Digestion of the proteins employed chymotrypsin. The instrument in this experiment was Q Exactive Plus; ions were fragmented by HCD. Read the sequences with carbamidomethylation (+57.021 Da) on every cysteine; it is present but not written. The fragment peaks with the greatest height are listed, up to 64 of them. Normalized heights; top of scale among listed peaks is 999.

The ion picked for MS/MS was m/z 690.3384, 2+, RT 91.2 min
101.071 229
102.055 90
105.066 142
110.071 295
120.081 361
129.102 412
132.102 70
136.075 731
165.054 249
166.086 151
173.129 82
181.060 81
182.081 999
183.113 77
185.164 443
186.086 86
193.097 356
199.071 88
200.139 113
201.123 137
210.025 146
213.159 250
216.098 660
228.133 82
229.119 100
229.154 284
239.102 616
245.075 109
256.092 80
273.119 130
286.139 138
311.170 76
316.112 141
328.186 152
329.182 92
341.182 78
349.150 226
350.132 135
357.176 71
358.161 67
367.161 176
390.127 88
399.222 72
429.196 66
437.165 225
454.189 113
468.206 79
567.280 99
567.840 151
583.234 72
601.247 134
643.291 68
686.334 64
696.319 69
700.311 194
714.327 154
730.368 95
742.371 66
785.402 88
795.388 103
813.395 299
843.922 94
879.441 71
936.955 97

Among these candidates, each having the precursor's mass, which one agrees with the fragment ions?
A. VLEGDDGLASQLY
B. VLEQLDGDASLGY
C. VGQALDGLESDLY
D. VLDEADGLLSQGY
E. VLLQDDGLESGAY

D, sequence VLDEADGLLSQGY. The b and y ions that match come to 3 for A, 3 for B, 1 for C, 10 for D and 3 for E.

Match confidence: 0.99
Matched peaks: y1 (182.08), y2 (239.10), y3 (367.16), y4 (454.19), y5 (567.28), b2 (213.16), b3 (328.19), b6 (643.29), b7 (700.31), b8 (813.40), y3-H2O (349.15), y3-NH3 (350.13), y4-NH3 (437.17), b8-H2O (795.39), a2 (185.16), a8 (785.40), int SQG (273.12), int DGL (286.14), int LSQ-H2O (311.17), int DEA (316.11), int LSQ (329.18), int ADGL (357.18), int LDE (358.16), int DGLL (399.22), int LDEA (429.20), immonium Q (101.07), immonium E (102.06), immonium Y (136.08)